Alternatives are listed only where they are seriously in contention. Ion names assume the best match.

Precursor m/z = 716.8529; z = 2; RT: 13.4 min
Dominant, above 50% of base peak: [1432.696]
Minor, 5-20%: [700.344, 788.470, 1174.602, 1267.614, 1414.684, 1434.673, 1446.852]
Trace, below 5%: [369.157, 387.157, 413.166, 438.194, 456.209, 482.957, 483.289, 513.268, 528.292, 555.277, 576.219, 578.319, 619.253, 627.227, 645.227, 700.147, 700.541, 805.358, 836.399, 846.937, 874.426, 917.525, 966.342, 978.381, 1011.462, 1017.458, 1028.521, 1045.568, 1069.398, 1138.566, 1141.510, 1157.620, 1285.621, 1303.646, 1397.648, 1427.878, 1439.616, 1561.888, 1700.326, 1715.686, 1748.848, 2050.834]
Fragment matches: y6 (788.470), y8 (1045.568), y9 (1174.602), y10 (1303.646), b5 (645.227), b8 (1011.462), b10 (1267.614), y10-18 (1285.621), b5-18 (627.227), p (1432.696)
Top candidate: EEEQEPLRKQF
Chance of being right: 0.99
Next best: none
Calculated monoisotopic mass: 1431.6994 Da
Mass error: -5.7 ppm
Matched intensity: 54%
Bond coverage: 6 of 10
Protein: Host cell factor C1 regulator 1 (HCFC1R1, Q9NWW0)
Protein positions: 48-58
Species: Homo sapiens
Order not fixed by the main ion series: Q4-E5, P6-R8, K9-Q10

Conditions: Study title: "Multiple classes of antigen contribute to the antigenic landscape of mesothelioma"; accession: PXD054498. Sampled organism(s): Homo sapiens. The sample: material: pleural effusion cells; clinical group: epithelioid malignant pleural mesothelioma; extract: HLA class I peptides (W6/32 immunoprecipitation). No protease digestion was performed before the peptides were measured. The measurements were made on Bruker Daltonics timsTOF series.